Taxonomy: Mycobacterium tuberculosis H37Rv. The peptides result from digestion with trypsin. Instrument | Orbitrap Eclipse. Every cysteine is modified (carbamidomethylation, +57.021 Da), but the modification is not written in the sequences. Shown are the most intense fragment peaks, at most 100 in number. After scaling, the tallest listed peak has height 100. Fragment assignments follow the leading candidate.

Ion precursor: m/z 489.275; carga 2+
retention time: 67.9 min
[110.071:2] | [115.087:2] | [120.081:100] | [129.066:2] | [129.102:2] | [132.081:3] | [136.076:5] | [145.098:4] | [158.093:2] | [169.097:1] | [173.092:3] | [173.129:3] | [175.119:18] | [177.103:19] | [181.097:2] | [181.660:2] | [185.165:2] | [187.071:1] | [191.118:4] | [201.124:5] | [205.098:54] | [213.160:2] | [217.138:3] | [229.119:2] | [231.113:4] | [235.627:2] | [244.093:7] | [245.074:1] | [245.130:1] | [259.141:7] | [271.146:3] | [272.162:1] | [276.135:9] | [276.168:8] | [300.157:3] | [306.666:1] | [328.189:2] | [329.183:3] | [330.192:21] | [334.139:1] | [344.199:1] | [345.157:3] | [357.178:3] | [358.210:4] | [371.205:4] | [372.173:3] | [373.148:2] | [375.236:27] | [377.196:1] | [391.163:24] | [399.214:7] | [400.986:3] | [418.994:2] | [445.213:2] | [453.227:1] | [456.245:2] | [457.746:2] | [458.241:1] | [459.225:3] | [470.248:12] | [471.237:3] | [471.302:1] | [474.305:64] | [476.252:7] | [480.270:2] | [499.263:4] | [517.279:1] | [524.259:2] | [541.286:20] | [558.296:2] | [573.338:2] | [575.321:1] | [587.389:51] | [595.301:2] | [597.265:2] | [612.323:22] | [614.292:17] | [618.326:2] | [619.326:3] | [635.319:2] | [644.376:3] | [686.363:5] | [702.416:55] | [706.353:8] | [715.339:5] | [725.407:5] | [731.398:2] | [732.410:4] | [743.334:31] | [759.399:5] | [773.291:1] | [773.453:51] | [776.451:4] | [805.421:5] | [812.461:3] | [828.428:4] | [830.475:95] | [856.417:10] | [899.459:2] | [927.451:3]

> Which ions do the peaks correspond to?
ion	m/z
y(1) +R	175.12
y(2) +T	276.17
y(3) +V	375.24
y(4) +V	474.31
y(5) +I	587.39
y(6) +D	702.42
y(7) +A	773.45
y(8) +G	830.48
b(2) +FG	205.10
b(3) +A	276.14
b(4) +D	391.16
y(1)-NH3	158.09
y(2)-NH3	259.14
y(3)-NH3	358.21
y(8)-H2O	812.46
b(4)-H2O	373.15
a(2)	177.10
precursor-H2O++	480.27
int(GA)	129.07
int(VT-CO)	173.13
int(IV-CO)	185.17
int(AD)	187.07
int(VT)	201.12
int(IV)	213.16
int(DI)	229.12
int(GAD)	244.09
int(ADI)	300.16
int(DIV)	328.19
int(GADI)	357.18
immonium F	120.08

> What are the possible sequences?
  FGADIVVTR, probability 99%
Likely co-fragmented peptide: RVDQDELAAASHR [z=3] - b(3) 371.21, y(4) 470.25, b(4) 499.26, y(5) 541.29, y(6) 612.32, b(5) 614.29, y(7) 725.41, b(6) 743.33, b(7) 856.42, b(8) 927.45